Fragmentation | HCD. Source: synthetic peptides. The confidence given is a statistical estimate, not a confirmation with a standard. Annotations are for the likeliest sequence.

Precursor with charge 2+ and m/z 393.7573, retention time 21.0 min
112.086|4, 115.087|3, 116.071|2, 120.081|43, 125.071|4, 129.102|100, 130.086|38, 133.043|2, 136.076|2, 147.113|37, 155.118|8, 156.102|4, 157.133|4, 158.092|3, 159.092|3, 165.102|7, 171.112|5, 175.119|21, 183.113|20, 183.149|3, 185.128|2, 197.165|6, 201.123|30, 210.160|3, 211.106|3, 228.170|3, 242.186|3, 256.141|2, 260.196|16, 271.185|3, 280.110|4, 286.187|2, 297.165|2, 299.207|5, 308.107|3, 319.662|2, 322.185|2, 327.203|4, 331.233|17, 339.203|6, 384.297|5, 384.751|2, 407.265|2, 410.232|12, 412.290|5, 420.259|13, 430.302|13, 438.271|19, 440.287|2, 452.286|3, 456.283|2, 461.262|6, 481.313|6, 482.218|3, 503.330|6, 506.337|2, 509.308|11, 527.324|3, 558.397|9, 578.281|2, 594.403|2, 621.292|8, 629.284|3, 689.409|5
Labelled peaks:
147.113 → y1
260.196 → y2
331.233 → y3
430.302 → y4
558.397 → y5
456.283 → b4
527.324 → b5
129.102 → y1-H2O
130.086 → y1-NH3
242.186 → y2-H2O
412.290 → y4-H2O
271.185 → y5-NH3++
211.106 → b2-H2O
339.203 → b3-H2O
438.271 → b4-H2O
509.308 → b5-H2O
201.123 → a2
384.751 → precursor-H2O++
299.207 → int. KVA
Leading candidate: EVKVALK
Confidence in the match: 0.99
Modifications: none
Calculated mass: 785.5011 Da
Error: -1.3 ppm
Matched intensity: 56%
Order not fixed by the main ion series: E1-V2